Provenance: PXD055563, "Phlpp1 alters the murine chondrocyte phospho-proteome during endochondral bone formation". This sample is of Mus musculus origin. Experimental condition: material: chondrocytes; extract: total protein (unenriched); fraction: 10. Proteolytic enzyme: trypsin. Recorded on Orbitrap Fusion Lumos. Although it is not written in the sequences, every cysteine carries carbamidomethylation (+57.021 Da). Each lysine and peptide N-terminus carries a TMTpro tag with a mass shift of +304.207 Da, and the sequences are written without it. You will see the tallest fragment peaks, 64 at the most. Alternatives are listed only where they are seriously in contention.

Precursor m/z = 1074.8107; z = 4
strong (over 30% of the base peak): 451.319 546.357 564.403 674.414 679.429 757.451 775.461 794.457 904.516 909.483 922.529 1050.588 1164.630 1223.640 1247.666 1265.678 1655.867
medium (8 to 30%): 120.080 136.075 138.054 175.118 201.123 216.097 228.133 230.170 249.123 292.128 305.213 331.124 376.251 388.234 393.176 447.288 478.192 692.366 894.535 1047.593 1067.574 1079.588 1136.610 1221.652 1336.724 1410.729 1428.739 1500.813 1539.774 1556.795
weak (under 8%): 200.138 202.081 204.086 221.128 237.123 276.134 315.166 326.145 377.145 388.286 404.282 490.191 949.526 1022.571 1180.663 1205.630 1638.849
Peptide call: AAVQTFQNTYQVLAVTFNDTSDQIISGGIDN[+0.9840]DIK
Chance of being right: 0.99
Other candidates: none close
Modified residues: deamidation on N31; Chemical formula: C177[13C]14H301N43[15N]4O64; Calculated mass: 4295.2095 Da; Error: +1.0 ppm; Bonds covered: 22 of 33; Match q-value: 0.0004; Protein: U5 small nuclear ribonucleoprotein 40 kDa protein (Snrnp40, Q6PE01); Location: 186-219; Species: Mus musculus; Order taken from the database: L13-I24
Annotated peaks: {"451.32": "y1", "564.40": "y2", "679.43": "y3", "794.46": "y4", "909.48": "y5", "1022.57": "y6", "1079.59": "y7", "1136.61": "y8", "1223.64": "y9", "1336.72": "y10", "376.25": "b1", "447.29": "b2", "546.36": "b3", "674.41": "b4", "775.46": "b5", "922.53": "b6", "1050.59": "b7", "1164.63": "b8", "1265.68": "b9", "1428.74": "b10", "1556.80": "b11", "1655.87": "b12", "1205.63": "y9-H2O", "757.45": "b5-H2O", "904.52": "b6-H2O", "1247.67": "b9-H2O", "1410.73": "b10-H2O", "1539.77": "b11-NH3", "1638.85": "b12-NH3", "894.54": "a6", "200.14": "int(VQ-CO)", "201.12": "int(VT)", "202.08": "int(SGG)", "216.10": "int(NT)", "221.13": "int(TF-CO)", "228.13": "int(VQ)", "249.12": "int(TF)", "276.13": "int(FQ)", "292.13": "int(YQ)", "315.17": "int(ISGG)", "331.12": "int(NDT)", "377.15": "int(FND)", "393.18": "int(TYQ)", "478.19": "int(TFND)", "120.08": "imm(F)", "136.08": "imm(Y)", "305.21": "whole tag"}